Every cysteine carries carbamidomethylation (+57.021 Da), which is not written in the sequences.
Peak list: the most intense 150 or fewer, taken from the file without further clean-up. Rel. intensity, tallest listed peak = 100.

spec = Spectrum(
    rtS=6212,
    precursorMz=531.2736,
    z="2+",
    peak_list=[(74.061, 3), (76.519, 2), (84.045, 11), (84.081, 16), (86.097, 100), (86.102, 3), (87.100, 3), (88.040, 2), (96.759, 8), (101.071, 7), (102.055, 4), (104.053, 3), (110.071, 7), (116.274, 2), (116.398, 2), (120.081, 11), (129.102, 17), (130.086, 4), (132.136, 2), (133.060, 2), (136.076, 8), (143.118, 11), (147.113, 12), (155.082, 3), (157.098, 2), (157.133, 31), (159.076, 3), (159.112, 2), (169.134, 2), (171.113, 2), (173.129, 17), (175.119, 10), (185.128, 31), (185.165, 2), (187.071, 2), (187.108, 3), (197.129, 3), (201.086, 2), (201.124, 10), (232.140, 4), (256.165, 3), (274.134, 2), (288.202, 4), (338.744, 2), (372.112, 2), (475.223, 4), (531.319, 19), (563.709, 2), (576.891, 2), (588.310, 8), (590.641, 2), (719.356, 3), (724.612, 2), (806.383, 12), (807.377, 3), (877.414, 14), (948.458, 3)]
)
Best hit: IAASMLNEGR
Match confidence: almost certain, 99%
Mods: none; Elemental formula: C43H76N14O15S; Precursor mass error: -0.8 ppm; Bond coverage: 8 of 9; Order not shown by the fragments: N7-E8
Ion assignments:
| m/z | ion |
|---|---|
| 84.05 | imm. E-H2O |
| 86.10 | imm. L/I |
| 87.10 | imm. L/I 13C |
| 102.06 | imm. E |
| 104.05 | imm. M |
| 157.13 | a2 |
| 159.08 | int(AS) |
| 175.12 | y1 |
| 185.13 | b2 |
| 187.07 | int(EG) |
| 232.14 | y2 |
| 256.17 | b3 |
| 475.22 | y4 |
| 588.31 | y5 |
| 719.36 | y6 |
| 806.38 | y7 |
| 877.41 | y8 |
| 948.46 | y9 |

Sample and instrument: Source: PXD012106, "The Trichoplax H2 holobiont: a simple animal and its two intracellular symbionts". Sample origin: Trichoplax sp. H2. The sample: material: whole animals. Digestion enzyme: trypsin. Mass spectrometer: Q Exactive. Fragmentation method: HCD.